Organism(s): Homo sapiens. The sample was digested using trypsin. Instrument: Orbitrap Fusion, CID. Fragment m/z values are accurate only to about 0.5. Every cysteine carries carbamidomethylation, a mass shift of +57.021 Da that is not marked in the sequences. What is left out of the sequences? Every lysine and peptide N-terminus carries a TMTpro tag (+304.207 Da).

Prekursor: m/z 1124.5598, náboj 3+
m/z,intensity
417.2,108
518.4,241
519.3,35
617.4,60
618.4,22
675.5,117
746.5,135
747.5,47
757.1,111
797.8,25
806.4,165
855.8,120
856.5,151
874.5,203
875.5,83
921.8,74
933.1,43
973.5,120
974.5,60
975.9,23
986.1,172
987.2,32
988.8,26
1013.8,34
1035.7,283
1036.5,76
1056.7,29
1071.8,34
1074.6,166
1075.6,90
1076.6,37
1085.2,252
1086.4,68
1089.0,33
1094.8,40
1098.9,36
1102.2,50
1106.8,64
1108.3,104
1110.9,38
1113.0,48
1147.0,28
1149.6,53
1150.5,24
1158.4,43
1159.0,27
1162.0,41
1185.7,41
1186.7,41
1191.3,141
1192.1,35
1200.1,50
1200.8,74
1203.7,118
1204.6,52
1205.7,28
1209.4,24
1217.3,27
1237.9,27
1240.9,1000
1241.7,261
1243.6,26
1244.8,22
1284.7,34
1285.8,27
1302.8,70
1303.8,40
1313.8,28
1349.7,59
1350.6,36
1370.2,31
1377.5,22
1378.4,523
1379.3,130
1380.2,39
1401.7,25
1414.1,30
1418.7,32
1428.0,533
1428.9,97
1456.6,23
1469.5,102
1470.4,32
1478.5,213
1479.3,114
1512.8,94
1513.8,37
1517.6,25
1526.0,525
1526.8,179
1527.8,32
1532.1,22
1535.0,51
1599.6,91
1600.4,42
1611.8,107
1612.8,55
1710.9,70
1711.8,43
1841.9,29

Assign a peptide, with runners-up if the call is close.
EMQDQGENLYVVMEVVETVQEVTLER (prob. 99%)

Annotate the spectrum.
1240.9 = b19-H2O^2; 1428.0 = b22^2; 1526.0 = b24-H2O^2; 1378.4 = b21^2; 1035.7 = b15^2; 1085.2 = b16^2; 518.4 = y4; 1478.5 = b23^2; 874.5 = y7; 986.1 = b14^2; 1074.6 = y9; 806.4 = b11^2; 856.5 = y7-H2O; 1191.3 = b18-H2O^2; 746.5 = y6; 973.5 = y8; 1203.7 = y10; 675.5 = b9^2 or b3-H2O; 757.1 = y13-H2O^2 or b10^2; 417.2 = y3; 1611.8 = b11; 1469.5 = b23-H2O^2 or y25^2; 1512.8 = b10; 1599.6 = b25^2; 1075.6 = y9 iso1; 875.5 = y7 iso1; 1302.8 = y11; 1710.9 = b12; 974.5 = y8 iso1; 617.4 = y5; 1349.7 = b9; 1612.8 = b11 iso1; 1149.6 = b17^2; 1204.6 = y10 iso1; 1200.1 = b18^2; 747.5 = y6 iso1; 1711.8 = b12 iso1; 1185.7 = y10-H2O; 1303.8 = y11 iso1; 1350.6 = b9 iso1; 519.3 = y4 iso1; 1284.7 = y11-H2O; 1841.9 = b13; 1313.8 = b20^2; 1401.7 = y12; 618.4 = y5 iso1